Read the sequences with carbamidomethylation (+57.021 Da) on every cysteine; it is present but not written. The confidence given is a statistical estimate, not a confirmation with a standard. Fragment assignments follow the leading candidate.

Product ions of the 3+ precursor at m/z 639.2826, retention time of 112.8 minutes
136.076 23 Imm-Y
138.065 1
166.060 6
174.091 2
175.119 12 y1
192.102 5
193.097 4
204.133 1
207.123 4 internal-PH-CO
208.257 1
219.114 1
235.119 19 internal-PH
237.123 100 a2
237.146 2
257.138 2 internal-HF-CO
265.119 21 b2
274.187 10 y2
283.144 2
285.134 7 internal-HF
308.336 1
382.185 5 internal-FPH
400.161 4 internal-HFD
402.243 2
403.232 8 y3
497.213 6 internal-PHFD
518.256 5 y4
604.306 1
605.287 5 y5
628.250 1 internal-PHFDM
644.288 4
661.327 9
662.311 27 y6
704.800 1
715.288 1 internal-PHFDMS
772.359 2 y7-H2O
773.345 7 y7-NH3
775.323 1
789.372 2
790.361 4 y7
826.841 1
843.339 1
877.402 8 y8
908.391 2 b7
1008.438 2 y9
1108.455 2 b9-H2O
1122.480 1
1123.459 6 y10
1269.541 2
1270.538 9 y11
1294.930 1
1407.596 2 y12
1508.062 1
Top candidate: TYFPHFDMSQGSDQ[+0.9840]VR
Confidence: 98%
Calculated mass: 1914.8207 Da
Matched intensity: 85%
Backbone bonds with an ion: 13 of 15
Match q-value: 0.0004
Protein's organism: Taeniopygia guttata
Neutral mass: 1914.826 Da

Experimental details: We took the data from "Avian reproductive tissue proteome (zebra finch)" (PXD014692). Sample species: Taeniopygia guttata. Conditions of this sample: run type: fraction series; extract: RIPA buffer protein extract, SDS-PAGE in-gel tryptic digest. Cleaved with trypsin. Run on Q Exactive, fragmented with HCD.